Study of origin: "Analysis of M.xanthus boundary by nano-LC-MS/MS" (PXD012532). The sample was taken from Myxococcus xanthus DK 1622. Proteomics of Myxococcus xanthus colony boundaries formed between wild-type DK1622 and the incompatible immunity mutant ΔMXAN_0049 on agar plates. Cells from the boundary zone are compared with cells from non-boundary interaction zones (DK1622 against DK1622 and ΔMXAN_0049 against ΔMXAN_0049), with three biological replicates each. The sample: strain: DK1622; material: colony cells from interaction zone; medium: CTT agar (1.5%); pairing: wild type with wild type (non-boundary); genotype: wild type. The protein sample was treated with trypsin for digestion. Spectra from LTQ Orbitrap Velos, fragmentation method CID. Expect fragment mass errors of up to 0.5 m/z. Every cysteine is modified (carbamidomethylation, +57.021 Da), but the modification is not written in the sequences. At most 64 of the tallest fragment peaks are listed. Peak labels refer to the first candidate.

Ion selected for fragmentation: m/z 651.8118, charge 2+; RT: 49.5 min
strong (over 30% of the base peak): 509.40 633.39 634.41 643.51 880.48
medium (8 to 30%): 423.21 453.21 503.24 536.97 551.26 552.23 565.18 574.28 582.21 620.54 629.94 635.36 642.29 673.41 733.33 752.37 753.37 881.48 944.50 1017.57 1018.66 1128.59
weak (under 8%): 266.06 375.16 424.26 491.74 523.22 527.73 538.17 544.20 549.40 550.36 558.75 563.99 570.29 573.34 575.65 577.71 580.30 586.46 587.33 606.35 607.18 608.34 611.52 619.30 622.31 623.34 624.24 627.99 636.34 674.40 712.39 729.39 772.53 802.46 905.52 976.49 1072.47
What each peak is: 453.21 (y3 +YDR); 582.21 (y4 +E); 752.37 (y6 +VA); 880.48 (y7 +Q); 1017.57 (y8 +H); 509.40 (y8 2+); 558.75 (y9 2+ +V); 423.21 (b3 +WVH); 551.26 (b4 +Q); 1128.59 (b9); 565.18 (y4-NH3); 633.39 (b5-NH3); 523.22 (a4); 622.31 (a5); 753.37 (y6 iso1); 881.48 (y7 iso1); 1018.66 (y8 iso1)
Peptide matches:
- WVHQVAEYDR - 99%
PTMs: none
Calculated mass: 1301.6153 Da
Error: -4.8 ppm
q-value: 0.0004
Protein match: L-lysine 2,3-aminomutase (MXAN_4699, Q1D3A8)
Location: 396-405
Protein's organism: Myxococcus xanthus
Residues the ladder does not order: V5-A6, Y8-D9